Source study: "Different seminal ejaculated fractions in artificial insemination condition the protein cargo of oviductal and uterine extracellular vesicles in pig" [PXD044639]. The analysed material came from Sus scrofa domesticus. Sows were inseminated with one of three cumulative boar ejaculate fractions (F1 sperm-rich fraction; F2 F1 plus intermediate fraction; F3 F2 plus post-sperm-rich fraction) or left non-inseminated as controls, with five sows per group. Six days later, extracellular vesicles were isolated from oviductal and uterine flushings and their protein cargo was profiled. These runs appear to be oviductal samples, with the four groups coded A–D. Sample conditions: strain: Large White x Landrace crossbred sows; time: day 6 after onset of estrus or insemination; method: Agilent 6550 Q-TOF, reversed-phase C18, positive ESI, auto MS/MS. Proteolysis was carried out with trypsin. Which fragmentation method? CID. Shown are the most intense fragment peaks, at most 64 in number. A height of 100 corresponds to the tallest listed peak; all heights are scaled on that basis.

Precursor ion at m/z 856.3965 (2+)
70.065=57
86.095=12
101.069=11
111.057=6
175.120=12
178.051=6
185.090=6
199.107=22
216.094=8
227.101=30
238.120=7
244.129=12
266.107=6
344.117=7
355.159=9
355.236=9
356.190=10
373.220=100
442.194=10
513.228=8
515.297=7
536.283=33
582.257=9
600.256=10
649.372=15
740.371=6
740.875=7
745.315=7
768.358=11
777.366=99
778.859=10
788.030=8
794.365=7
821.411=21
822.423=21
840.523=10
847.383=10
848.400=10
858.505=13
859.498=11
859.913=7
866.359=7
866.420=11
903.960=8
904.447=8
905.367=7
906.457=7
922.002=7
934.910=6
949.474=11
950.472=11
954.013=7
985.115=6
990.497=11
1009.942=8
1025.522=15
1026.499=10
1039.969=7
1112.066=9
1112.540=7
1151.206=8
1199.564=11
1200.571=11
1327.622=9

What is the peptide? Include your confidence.
ASPEQSYQGDLYPTR (very high)

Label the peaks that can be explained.
ion	m/z
imm P	70.065
imm L/I	86.095
y1	175.120
int(PT)	199.107
int(PE)	227.101
b3-H2O	238.120
int(PEQ)	355.159
y3-NH3	356.190
y3	373.220
int(SPEQ)	442.194
b5	513.228
y4	536.283
b6-H2O	582.257
b6	600.256
y5	649.372
b7-H2O	745.315
y13-H2O(2+)	768.358
y13(2+)	777.366
y7	821.411
precursor-H2O(2+)	847.383
y8	949.474
y8+i	950.472
y9	1112.540
y10	1199.564
y10+i	1200.571
y11	1327.622

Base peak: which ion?
m/z 373.220: y3, the last 3 residues (PTR), charge 1+.

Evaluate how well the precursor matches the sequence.
Error in ppm: -3.8 (calculated m/z 856.3997).

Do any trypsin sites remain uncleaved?
No.